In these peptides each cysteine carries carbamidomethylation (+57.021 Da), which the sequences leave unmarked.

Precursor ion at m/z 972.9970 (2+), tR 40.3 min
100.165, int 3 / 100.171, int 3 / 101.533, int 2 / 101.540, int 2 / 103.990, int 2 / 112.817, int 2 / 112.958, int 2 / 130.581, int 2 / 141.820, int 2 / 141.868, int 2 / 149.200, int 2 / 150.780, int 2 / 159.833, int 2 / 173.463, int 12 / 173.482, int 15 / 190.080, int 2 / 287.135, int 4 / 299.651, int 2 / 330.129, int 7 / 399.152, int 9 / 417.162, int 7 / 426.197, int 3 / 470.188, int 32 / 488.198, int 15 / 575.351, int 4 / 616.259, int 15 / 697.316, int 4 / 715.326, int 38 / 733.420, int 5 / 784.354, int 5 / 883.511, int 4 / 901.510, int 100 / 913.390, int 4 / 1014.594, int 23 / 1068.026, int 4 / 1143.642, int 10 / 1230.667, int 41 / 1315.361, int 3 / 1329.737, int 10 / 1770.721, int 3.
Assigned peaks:
mz,ion
575.351,y_5
733.420,y_7
901.510,y_9
1014.594,y_10
1143.642,y_11
1230.667,y_12
1329.737,y_13
330.129,b_3
417.162,b_4
488.198,b_5
616.259,b_6
715.326,b_7
399.152,b_4-H2O
470.188,b_5-H2O
697.316,b_7-H2O
784.354,b_8-H2O
913.390,b_9-H2O
287.135,internal SAQ
Hits: {"[Acetyl]-SAESAQVSELPAGTTTVVR": "confident"}
PTMs: acetylation on the N-terminus; Chemical formula: C81H137N23O32; Precursor mass error: -0.3 ppm; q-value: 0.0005; Precursor neutral mass: 1943.979 Da; Stretches of unproven order: S1-E3, P11-A12, G13-T14, T15-R19

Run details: Sample origin: Schizosaccharomyces japonicus. Peptides were produced with trypsin as the protease. Instrument: Orbitrap Fusion (fragmentation by HCD).